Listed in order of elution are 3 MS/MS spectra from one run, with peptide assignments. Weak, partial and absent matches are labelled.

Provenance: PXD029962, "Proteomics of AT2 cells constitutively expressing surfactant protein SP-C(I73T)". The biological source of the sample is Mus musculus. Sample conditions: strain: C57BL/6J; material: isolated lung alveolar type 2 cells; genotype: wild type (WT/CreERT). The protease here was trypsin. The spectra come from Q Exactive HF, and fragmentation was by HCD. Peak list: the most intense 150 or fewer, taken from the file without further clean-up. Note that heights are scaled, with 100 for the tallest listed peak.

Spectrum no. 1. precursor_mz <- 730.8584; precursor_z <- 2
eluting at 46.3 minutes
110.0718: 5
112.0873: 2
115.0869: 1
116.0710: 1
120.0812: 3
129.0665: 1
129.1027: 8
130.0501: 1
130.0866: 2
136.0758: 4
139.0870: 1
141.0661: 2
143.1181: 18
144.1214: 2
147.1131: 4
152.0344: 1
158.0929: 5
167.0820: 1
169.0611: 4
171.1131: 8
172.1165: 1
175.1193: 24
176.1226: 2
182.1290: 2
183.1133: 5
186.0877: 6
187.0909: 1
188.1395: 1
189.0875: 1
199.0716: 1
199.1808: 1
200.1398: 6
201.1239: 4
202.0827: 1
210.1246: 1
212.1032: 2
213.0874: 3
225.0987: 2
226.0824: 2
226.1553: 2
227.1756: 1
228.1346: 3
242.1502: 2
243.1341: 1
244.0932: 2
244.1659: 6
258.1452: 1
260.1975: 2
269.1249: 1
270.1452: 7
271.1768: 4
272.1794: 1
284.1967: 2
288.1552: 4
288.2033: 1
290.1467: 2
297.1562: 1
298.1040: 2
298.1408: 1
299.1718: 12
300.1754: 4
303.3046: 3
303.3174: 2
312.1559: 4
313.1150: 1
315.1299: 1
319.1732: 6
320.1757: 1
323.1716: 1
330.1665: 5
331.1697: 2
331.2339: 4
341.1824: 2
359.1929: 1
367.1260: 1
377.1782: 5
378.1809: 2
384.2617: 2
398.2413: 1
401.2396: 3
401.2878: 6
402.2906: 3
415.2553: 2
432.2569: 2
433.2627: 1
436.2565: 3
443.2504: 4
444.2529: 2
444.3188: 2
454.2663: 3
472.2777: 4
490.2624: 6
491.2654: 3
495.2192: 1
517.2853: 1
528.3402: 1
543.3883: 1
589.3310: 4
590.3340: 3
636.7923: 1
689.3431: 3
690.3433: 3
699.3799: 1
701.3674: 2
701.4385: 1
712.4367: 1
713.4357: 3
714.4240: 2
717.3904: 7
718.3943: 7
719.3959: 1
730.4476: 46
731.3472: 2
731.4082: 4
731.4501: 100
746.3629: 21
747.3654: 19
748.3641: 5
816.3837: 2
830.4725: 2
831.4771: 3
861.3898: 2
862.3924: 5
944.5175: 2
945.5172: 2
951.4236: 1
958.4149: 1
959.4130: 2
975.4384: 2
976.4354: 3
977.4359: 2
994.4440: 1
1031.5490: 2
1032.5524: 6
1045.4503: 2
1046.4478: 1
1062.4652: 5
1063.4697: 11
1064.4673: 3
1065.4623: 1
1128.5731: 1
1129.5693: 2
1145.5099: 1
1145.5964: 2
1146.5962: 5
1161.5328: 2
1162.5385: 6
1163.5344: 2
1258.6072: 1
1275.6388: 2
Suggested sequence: ANEN[Deamidated]SNIQVLSDR
Confidence: very likely
Other contenders: ANENSNIQVLSDR with an M+1 precursor (long shot)
Matched peaks for the leading candidate:
175.12 → y1
717.39 → y6
186.09 → b2
490.26 → y4
158.09 → a2
377.18 → y3
589.33 → y5
169.06 → b2-NH3
590.33 → y5 13C
491.27 → y4 13C
176.12 → y1 13C
290.15 → y2
298.10 → b3-NH3
830.47 → y7
112.09 → imm R-NH3
944.52 → y8
1031.55 → y9
1129.57 → y10-H2O 13C
378.18 → y3 13C
699.38 → y6-H2O
1128.57 → y10-H2O
315.13 → b3
187.09 → b2 13C

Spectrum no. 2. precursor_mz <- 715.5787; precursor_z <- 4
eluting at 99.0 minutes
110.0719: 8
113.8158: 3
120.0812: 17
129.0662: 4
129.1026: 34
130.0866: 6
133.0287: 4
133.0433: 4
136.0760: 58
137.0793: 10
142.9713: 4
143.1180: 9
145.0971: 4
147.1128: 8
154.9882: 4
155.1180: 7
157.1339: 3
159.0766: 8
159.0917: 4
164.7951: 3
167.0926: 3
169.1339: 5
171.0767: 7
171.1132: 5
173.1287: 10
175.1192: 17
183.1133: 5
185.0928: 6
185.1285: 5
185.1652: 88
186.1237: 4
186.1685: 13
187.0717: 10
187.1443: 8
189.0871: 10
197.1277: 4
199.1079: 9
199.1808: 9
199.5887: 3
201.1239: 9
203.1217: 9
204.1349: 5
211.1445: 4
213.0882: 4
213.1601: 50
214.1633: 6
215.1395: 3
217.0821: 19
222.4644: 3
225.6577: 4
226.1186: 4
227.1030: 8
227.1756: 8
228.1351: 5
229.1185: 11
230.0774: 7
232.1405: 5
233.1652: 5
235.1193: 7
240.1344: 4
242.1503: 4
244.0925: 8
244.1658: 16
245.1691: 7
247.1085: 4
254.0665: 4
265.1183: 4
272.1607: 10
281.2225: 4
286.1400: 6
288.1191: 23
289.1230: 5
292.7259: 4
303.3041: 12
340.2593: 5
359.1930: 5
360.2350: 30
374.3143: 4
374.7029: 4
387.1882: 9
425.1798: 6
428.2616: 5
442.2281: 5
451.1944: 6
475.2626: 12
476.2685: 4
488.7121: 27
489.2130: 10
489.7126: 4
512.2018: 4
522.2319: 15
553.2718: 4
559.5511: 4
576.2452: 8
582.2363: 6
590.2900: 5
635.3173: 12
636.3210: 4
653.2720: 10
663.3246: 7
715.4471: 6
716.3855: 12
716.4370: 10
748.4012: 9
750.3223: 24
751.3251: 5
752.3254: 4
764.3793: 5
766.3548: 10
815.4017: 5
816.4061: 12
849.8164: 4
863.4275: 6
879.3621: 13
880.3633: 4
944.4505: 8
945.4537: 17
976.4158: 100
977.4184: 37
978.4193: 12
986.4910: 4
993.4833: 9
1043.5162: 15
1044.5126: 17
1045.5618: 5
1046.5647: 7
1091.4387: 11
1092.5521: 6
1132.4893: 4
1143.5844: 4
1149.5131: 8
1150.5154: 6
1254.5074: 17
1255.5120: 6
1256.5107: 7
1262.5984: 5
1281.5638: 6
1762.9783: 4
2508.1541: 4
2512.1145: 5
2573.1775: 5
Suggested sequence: LVMPSEHAILDNDGLYDPEC[Carbamidomethyl]DDKGR
Confidence: very likely
Matched peaks:
976.42 → y8
185.17 → a2
136.08 → imm Y
213.16 → b2
977.42 → y8 13C
360.24 → y3
488.71 → y8++
750.32 → y6
217.08 → SE internal
1254.51 → y10
175.12 → y1
522.23 → PSEHA internal
186.17 → a2 13C
879.36 → y7
978.42 → y8 13C2
635.32 → PSEHAI internal
475.26 → y4
1091.44 → y9
229.12 → LD internal
489.21 → y8++ 13C
189.09 → SE-CO internal
137.08 → imm Y 13C
199.11 → PE-CO internal
143.12 → GL-CO internal
201.12 → LD-CO internal
199.18 → IL-CO internal
227.18 → IL internal
110.07 → imm H
227.10 → PE internal
1256.51 → y10 13C2
230.08 → DN internal
185.09 → PS internal
286.14 → DGL internal
451.19 → PSEH internal
1255.51 → y10 13C
425.18 → SEHA internal
214.16 → b2 13C
232.14 → y2
590.29 → y5
171.11 → GL internal
751.33 → y6 13C
185.13 → AI internal
476.27 → y4 13C
880.36 → y7 13C
186.12 → KG internal
133.04 → imm C(cam)
636.32 → PSEHAI internal 13C
489.71 → y8++ 13C2
752.33 → y6 13C2
159.09 → y4+++
213.09 → DP internal
157.13 → AI-CO internal

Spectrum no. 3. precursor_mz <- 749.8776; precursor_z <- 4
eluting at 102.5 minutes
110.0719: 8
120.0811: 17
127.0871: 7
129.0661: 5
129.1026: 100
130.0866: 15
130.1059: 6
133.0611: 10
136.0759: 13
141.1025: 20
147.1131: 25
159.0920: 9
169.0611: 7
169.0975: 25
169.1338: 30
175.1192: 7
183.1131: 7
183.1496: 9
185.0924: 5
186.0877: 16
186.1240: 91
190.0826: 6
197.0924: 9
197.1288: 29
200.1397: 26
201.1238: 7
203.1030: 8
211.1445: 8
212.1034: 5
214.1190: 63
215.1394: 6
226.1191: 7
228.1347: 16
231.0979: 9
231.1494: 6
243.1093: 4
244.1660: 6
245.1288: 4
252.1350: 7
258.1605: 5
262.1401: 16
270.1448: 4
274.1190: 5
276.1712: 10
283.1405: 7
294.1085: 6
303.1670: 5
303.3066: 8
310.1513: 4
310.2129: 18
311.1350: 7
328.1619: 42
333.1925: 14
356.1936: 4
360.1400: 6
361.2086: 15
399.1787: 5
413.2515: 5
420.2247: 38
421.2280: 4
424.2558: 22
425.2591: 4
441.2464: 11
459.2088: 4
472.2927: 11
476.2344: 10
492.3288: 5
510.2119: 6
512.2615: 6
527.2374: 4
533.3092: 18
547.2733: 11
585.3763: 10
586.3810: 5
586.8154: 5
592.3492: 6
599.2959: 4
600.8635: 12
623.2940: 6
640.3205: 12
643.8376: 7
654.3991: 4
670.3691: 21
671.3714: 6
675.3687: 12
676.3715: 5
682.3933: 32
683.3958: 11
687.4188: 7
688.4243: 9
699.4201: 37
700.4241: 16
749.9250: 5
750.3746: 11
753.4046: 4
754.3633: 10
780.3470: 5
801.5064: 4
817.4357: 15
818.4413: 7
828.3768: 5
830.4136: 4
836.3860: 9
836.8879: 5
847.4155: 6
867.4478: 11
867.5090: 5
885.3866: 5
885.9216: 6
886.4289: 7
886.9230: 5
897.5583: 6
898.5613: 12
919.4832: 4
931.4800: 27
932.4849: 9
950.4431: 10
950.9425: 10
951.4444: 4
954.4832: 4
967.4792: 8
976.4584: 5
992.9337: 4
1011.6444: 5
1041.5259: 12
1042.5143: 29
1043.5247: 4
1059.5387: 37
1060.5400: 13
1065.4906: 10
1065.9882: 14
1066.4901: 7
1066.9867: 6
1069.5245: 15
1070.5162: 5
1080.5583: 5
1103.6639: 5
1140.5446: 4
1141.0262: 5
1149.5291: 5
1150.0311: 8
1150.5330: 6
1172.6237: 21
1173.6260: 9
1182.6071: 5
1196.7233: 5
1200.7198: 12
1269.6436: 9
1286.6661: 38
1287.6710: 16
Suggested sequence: KFPVLNPATEEVIC[Carbamidomethyl]H[Carbamidomethyl]VEEGDKADVDK
Confidence: toss-up
Other contenders: KFPVLNPATEEVIC[Carbamidomethyl]HVE[Carbamidomethyl]EGDKADVDK (long shot)
Matched peaks for the leading candidate:
129.10 → y1-H2O
699.42 → b6
682.39 → b6-NH3
147.11 → y1
424.26 → PVLN internal
310.21 → PVL internal
120.08 → imm F
228.13 → b4-NH3++
700.42 → b6 13C
262.14 → y2
130.09 → y1-NH3
361.21 → y3
1065.99 → y18++ 13C
675.37 → y6
683.40 → b6-NH3 13C
472.29 → b4
547.27 → y5
1065.49 → y18++
950.44 → y16++
276.17 → b2
950.94 → y16++ 13C
585.38 → b5
476.23 → y4
836.39 → y14++
1150.03 → y20++ 13C
110.07 → imm H
886.43 → y15++ 13C
1066.49 → y18++ 13C2
283.14 → y8+++
252.14 → PAT-H2O internal
1150.53 → y20++ 13C2
360.14 → TEE internal
130.11 → y1-H2O 13C
592.35 → PVLNPA internal
847.42 → y8
885.92 → y15++
1066.99 → y18++ 13C3
258.16 → b2-H2O
867.51 → b8
976.46 → y9
1149.53 → y20++
1141.03 → y20-NH3++
676.37 → y6 13C
836.89 → y14++ 13C
586.38 → b5 13C
886.92 → y15++ 13C2
425.26 → PVLN internal 13C
951.44 → y16++ 13C2
459.21 → y4-NH3
270.14 → PAT internal
356.19 → b3-NH3